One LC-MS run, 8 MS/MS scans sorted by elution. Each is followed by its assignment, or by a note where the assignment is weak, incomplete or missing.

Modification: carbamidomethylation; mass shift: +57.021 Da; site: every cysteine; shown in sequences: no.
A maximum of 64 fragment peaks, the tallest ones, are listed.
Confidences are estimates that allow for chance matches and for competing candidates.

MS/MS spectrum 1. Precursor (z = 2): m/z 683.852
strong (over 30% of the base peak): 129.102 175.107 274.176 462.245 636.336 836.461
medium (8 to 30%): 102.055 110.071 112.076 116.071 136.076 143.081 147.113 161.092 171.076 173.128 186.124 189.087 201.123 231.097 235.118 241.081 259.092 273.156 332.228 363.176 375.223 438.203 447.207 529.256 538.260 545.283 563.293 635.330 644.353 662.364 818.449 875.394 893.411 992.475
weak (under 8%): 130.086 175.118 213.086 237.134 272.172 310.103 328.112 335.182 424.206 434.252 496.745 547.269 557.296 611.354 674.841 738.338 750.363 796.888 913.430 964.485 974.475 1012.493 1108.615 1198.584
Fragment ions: none made
Likeliest peptide: not identified

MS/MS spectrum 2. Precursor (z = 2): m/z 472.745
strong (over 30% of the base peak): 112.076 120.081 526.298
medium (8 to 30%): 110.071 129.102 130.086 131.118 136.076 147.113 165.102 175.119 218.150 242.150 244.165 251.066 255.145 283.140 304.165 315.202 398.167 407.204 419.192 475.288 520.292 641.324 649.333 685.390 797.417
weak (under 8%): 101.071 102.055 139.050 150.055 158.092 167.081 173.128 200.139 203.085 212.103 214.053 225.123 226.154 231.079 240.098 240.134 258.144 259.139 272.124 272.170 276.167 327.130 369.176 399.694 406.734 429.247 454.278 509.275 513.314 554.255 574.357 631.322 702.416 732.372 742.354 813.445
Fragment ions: y1 +K (147.11); y2 +P (244.17); y3 +A (315.20); y4 +N (429.25); y5 +P (526.30); y6 +D (641.32); y7 +K[Formyl] (797.42); b2 +FK[Formyl] (304.17); b3 +D (419.19); b7 2+ (399.69); y1-H2O (129.10); y1-NH3 (130.09); y2-H2O (226.15); y5-NH3 (509.28); a2 (276.17); int. PNA (283.14); int. DPN (327.13); int. K[Formyl]DP (369.18); int. DPNA (398.17); imm F (120.08)
Likeliest peptide: FK[Formyl]DPNAPK
P(correct): 0.75
Next best: [Formyl]-FKDPNAPK [0.15]
The fragments leave the site open.

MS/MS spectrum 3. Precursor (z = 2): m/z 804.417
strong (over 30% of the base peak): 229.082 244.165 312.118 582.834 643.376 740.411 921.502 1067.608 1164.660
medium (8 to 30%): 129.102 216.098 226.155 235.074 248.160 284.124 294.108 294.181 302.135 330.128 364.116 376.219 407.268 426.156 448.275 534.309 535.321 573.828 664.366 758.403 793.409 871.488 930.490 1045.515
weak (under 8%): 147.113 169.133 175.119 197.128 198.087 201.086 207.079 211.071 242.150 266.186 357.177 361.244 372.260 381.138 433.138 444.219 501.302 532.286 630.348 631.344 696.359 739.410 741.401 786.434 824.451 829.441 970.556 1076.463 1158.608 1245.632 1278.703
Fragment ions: y1 +K (147.11); y2 +P (244.17); y3 +K (372.26); y4 +E (501.30); y5 +E (630.35); y6 +Q (758.40); y7 +I (871.49); y8 +V (970.56); y9 +P (1067.61); y9 2+ (534.31); y10 +P (1164.66); y10 2+ (582.83); y11 +N (1278.70); b2 +[Formyl]-EA (229.08); b3 +T (330.13); y1-H2O (129.10); y2-H2O (226.16); y10-H2O 2+ (573.83); y11-NH3 2+ (631.34); b2-H2O (211.07); b3-H2O (312.12); a2 (201.09); a3 (302.14); int. PV-CO (169.13); int. PV (197.13); int. TN-H2O (198.09); int. TN (216.10); int. IQ (242.15); int. PPV (294.18); int. PPVIQ (535.32); int. PPVIQE (664.37); int. PVIQEE (696.36)
Likeliest peptide: [Formyl]-EATNPPVIQEEKPK
P(correct): 0.80
Next best: something else [0.20]

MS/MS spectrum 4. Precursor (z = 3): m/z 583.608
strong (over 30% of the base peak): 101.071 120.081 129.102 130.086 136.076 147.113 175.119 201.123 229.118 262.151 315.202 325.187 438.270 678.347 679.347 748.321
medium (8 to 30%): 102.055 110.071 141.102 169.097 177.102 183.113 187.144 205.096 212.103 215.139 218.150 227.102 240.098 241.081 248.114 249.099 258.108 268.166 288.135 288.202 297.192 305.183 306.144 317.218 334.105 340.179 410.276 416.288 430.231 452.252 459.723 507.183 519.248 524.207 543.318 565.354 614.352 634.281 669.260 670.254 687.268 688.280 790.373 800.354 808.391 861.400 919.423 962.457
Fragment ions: y1 +K (147.11); y2 +A (218.15); y3 +P (315.20); y4 +D (430.23); y5 +L (543.32); y6 +A (614.35); b4 (524.21); b5 +Y (687.27); b6 +I (800.35); y1-H2O (129.10); y1-NH3 (130.09); y2-NH3 (201.12); y3-H2O (297.19); b2-H2O (248.11); b2-NH3 (249.10); b4-NH3 (507.18); b5-H2O (669.26); b5-NH3 (670.25); a1 (101.07); int. ADM[Oxidation] (334.11); imm E (102.06); imm H (110.07); imm Y (136.08)
Likeliest peptide: QHEEYIADM[Oxidation]ALDPAK with an M+2 precursor
P(correct): 0.99
Modifications: oxidation on M9

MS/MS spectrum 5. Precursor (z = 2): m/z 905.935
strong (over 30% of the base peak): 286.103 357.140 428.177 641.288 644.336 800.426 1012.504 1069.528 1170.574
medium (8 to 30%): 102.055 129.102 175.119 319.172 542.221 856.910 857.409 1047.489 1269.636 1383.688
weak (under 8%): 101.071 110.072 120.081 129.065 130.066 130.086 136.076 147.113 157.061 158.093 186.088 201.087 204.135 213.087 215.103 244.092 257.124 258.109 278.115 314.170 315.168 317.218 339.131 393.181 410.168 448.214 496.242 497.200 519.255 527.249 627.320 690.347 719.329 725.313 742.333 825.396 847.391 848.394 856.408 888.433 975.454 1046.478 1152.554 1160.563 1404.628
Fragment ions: y1 +R (175.12); y3 +GS (319.17); y4 +E (448.21); y6 +PV (644.34); y8 +GV (800.43); y10 +PD (1012.50); y11 +G (1069.53); y12 +T (1170.57); y13 +V (1269.64); y14 +N (1383.69); b2 +[Formyl]-GA (157.06); b3 +E (286.10); b4 +A (357.14); b5 +A (428.18); b6 +N (542.22); b7 +V (641.29); b8 +T (742.33); y1-NH3 (158.09); y12-H2O (1152.55); b4-H2O (339.13); b5-H2O (410.17); b8-NH3 (725.31); a2 (129.07); a3 (258.11); int. AN (186.09); int. AE (201.09); int. PD (213.09); int. AAN (257.12); int. NVT (315.17); imm E (102.06)
Likeliest peptide: [Formyl]-GAEAANVTGPDGVPVEGSR
P(correct): 0.90
Modifications: formylation on the N-terminus

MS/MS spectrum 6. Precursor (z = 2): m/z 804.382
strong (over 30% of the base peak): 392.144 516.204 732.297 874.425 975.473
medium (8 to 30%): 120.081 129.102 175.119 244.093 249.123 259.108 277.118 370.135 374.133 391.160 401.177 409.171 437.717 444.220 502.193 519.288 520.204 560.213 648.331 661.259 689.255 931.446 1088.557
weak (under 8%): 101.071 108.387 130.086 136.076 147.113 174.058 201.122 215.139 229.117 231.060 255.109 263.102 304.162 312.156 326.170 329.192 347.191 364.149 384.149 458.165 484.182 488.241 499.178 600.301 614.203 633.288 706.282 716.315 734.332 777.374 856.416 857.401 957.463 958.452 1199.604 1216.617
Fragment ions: y1 +R (175.12); y2 +E (304.16); y4 +SK (519.29); y5 +E (648.33); y6 +E (777.37); y7 +P (874.43); y7 2+ (437.72); y8 +T (975.47); y8 2+ (488.24); y9 +L (1088.56); y10 +Q (1216.62); b2 +[Formyl]-TF (277.12); b3 +D (392.14); b4 +Q (520.20); b5 +L (633.29); b6 +T (734.33); y7-H2O (856.42); y7-NH3 (857.40); y8-H2O (957.46); y8-NH3 (958.45); y10-NH3 2+ (600.30); b2-H2O (259.11); b3-H2O (374.13); b4-H2O (502.19); a2 (249.12); a3 (364.15); int. LT (215.14); int. DQ (244.09); int. FD (263.10); int. FDQ (391.16); imm Q (101.07); imm F (120.08)
Likeliest peptide: [Formyl]-TFDQLTPEESKER
P(correct): 0.85
Next best: something else [0.15]
Modifications: formylation on the N-terminus

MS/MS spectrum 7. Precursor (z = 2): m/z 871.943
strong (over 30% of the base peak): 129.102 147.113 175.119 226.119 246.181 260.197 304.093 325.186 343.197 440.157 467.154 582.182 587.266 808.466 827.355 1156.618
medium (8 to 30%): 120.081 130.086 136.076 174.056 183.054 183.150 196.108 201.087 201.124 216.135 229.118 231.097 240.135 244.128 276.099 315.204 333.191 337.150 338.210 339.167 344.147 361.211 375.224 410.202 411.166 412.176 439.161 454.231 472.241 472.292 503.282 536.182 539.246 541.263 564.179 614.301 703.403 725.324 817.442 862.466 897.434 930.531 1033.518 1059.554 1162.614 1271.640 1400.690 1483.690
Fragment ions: y1 +K (147.11); y2 +I (260.20); y3 +D (375.22); y4 +Q (503.28); y6 +SI (703.40); y7 +N (817.44); y8 +I (930.53); y10 +PE (1156.62); y11 +D (1271.64); y12 +E (1400.69); b2 +[Formyl]-SK (244.13); b3 +V (343.20); b4 +E (472.24); b5 +D (587.27); b13 (1483.69); y1-H2O (129.10); y1-NH3 (130.09); b2-H2O (226.12); b3-H2O (325.19); b4-H2O (454.23); a2 (216.14); a3 (315.20); int. VED (344.15); int. PEINS (541.26)
Likeliest peptide: [Formyl]-SKVEDPEINSIQDIK
P(correct): 0.90
Modifications: formylation on the N-terminus

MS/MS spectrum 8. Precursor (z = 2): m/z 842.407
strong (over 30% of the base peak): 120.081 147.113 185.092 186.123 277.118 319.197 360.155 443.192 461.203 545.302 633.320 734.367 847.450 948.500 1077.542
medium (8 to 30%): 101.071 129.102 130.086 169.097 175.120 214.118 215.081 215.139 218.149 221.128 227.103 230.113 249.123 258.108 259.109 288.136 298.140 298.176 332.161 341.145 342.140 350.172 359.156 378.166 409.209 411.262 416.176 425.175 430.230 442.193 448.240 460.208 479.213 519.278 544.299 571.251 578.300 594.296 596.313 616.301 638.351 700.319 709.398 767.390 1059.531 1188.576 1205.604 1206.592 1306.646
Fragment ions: y1 +K (147.11); y2 +A (218.15); y3 +T (319.20); y4 +E (448.24); y5 +A (519.28); y6 +N (633.32); y7 +T (734.37); y8 +I (847.45); y9 +T (948.50); y10 +E (1077.54); y11 +Q (1205.60); y12 +T (1306.65); b2 +[Formyl]-TF (277.12); b3 +T (378.17); b4 +T (479.21); y1-H2O (129.10); y1-NH3 (130.09); y4-H2O (430.23); y10-H2O (1059.53); y11-NH3 (1188.58); y11-H2O 2+ (594.30); b2-H2O (259.11); b3-H2O (360.16); b4-H2O (461.20); a2 (249.12); a3 (350.17); int. TI (215.14); int. TQ (230.11); int. QE (258.11); int. TQE-H2O (341.15); int. TQE (359.16); int. TNAE (416.18); imm Q (101.07); imm F (120.08)
Likeliest peptide: [Formyl]-TFTTQETITNAETAK
P(correct): 0.90
Modifications: formylation on the N-terminus

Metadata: Organism(s): Homo sapiens. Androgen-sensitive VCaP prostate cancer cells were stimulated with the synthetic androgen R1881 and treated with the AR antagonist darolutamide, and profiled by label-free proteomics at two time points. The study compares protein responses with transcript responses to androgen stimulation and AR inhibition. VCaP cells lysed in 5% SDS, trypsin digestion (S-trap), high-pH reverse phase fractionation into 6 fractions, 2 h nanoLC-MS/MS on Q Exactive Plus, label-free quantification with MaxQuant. The sample: strain: VCaP; material: prostate cancer cell line. Digestion protease: trypsin. Instrument: Q Exactive Plus (fragmentation by HCD).